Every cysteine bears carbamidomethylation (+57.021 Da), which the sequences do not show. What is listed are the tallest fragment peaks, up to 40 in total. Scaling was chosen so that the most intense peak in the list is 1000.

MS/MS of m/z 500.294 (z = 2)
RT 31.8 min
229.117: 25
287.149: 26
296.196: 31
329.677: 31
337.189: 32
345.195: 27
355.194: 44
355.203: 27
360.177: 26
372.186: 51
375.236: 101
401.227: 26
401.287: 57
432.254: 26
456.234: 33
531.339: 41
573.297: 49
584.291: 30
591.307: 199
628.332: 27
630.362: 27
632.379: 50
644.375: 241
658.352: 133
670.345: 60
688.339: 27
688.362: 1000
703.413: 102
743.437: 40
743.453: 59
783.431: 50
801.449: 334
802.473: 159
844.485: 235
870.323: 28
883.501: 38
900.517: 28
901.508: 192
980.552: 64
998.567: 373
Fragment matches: 375.24: y3, 591.31: y5, 688.36: y6, 801.45: y7, 401.23: y7 2+, 900.52: y8, 573.30: y5-H2O, 287.15: y5-H2O 2+, 670.35: y6-H2O, 783.43: y7-H2O
Proposed peptide: VVLPSELSR
Posterior probability: 99%
Formula: C44H78N12O14; Calculated monoisotopic mass: 998.5760 Da; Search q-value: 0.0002; Order not shown by the fragments: S5-E6, L7-R9

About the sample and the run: The biological material was derived from Caulobacter vibrioides NA1000. Conditions of this sample: strain: NA1000; material: whole cells. Enzyme: trypsin. Run on timsTOF Pro.